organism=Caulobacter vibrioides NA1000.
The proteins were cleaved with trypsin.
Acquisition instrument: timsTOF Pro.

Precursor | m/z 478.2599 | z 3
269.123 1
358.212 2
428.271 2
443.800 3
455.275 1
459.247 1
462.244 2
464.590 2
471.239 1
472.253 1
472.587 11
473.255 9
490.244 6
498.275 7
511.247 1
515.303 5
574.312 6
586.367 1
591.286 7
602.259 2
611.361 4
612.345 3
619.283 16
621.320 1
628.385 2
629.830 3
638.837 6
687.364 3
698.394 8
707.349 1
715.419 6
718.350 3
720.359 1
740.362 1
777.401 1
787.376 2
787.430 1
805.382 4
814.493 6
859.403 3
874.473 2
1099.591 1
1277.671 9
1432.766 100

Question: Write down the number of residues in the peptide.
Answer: Its length is 12 residues.

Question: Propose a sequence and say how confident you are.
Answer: REGFEVSISRPR
ID confidence: firm

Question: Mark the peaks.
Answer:
b2-NH3: 269.123
y6 2+: 358.212
y3: 428.271
a4: 462.244
parent-H2O 3+: 472.253
parent-NH3 3+: 472.587
b4: 490.244
y4-NH3: 498.275
y4: 515.303
y10 2+: 574.312
a5: 591.286
b5-NH3: 602.259
y5-NH3: 611.361
b5: 619.283
b11-NH3 2+: 621.320
y5: 628.385
b11 2+: 629.830
y11 2+: 638.837
y6-NH3: 698.394
y6: 715.419
b6: 718.350
b7-H2O: 787.376
b7: 805.382
y7: 814.493
parent: 1432.766

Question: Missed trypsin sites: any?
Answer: 1: after R1.